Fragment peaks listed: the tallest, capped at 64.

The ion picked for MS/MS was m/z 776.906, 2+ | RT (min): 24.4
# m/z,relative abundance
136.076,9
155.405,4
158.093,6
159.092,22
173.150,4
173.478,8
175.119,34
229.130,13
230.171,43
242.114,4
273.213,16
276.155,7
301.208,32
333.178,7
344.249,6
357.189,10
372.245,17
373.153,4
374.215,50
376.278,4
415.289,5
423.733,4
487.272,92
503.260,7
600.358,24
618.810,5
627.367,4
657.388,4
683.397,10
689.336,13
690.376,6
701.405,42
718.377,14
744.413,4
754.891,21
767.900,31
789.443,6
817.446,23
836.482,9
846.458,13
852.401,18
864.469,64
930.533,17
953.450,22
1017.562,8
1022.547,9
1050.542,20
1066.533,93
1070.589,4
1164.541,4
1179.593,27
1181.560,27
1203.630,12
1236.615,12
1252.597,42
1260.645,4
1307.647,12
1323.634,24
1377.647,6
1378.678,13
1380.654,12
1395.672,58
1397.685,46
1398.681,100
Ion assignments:
175.119  y1
374.215  y4
503.260  y5
689.336  y6
852.401  y7
953.450  y8
1066.533  y9
1181.560  y10
1252.597  y11
301.208  b1
372.245  b2
487.272  b3
600.358  b4
701.405  b5
864.469  b6
1050.542  b7
1179.593  b8
1236.615  b9
1307.647  b10
1378.678  b11
158.093  y1-NH3
229.130  y2-NH3
357.189  y4-NH3
1164.541  y10-NH3
683.397  b5-H2O
846.458  b6-H2O
273.213  a1
344.249  a2
1022.547  a7
767.900  p-H2O++
373.153  int. WEG
136.076  immonium Y
159.092  immonium W
230.171  whole tag
Proposed sequence: (tmt)-AADLTYWEGAAR - 99%
Modified residues: a TMT 6/10/11-plex tag on the N-terminus; Formula: C67[13C]4H106N17[15N]O21; Explained intensity: 66%; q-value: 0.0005; Order not fixed by the main ion series: none

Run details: The specimen is from Chlamydomonas reinhardtii. Conditions of this sample: material: extracellular vesicles from culture medium. Protease: trypsin. MS2 spectra: HCD, acquired on Orbitrap Fusion.